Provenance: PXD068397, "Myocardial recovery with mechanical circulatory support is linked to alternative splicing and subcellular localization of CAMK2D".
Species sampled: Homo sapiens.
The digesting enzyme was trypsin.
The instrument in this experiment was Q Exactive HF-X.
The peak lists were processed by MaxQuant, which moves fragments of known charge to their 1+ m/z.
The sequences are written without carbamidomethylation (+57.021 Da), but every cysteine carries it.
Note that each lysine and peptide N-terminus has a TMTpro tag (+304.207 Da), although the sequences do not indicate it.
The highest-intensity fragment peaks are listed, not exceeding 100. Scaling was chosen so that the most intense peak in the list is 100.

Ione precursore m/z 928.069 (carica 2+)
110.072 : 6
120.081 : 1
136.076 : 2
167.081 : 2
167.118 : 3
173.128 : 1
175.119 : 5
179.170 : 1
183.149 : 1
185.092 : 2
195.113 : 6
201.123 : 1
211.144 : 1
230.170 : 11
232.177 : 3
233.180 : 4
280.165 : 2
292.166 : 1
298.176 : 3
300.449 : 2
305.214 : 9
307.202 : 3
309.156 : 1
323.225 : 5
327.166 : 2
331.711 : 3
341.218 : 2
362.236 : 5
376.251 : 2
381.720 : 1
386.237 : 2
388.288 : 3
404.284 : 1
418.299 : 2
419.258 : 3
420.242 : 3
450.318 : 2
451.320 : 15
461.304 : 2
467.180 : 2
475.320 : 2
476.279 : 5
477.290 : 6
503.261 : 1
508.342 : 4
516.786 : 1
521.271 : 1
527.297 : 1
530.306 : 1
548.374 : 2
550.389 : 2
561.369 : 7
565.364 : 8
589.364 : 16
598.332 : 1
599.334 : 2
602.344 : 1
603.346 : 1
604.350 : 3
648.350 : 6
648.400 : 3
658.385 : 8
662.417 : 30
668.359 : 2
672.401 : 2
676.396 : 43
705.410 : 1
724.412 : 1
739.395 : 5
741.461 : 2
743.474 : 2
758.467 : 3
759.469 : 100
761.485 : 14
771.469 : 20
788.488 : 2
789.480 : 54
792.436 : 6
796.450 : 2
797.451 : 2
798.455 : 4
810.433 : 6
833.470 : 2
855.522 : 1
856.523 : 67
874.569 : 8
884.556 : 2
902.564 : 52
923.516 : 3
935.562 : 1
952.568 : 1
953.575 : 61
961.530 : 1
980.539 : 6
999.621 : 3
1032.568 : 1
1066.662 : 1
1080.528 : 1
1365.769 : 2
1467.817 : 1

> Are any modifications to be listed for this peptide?
The answer is no.

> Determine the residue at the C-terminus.
K, lysine.

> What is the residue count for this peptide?
The peptide is 14 residues long.

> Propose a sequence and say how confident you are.
GGGLSLLPPPPGGK (99%)

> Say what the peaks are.
167.118 [internal PP-CO], 173.128 [internal LS-CO], 183.149 [internal LP-CO], 195.113 [internal PP], 201.123 [internal LS], 211.144 [internal LP], 292.166 [internal PPP], 305.214 [cleaved tag], 309.156 [internal PPGG], 362.236 [b1+], 419.258 [b2+], 451.320 [y1+], 476.279 [b3+], 477.290 [y7++], 503.261 [internal PPPPGG], 508.342 [y2+], 561.369 [a4+], 565.364 [y3+], 589.364 [b4+], 648.400 [a5+], 658.385 [b5-H2O+], 662.417 [y4+], 676.396 [b5+], 759.469 [y5+], 761.485 [a6+], 771.469 [b6-H2O+], 789.480 [b6+], 856.523 [y6+], 874.569 [a7+], 884.556 [b7-H2O+], 902.564 [b7+], 953.575 [y7+], 999.621 [b8+], 1066.662 [y8+]

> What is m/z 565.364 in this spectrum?
The peak at m/z 565.364 is the ion y3+, which here means the last 3 residues (GGK), charge 1+.

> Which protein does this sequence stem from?
Adaptin ear-binding coat-associated protein 1 (NECAP1, Q8NC96), residues 181 to 194.

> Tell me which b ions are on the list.
b1, b2, b3, b4, b5, b6, b7 and b8.

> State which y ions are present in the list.
y1, y2, y3, y4, y5, y6, y7 and y8.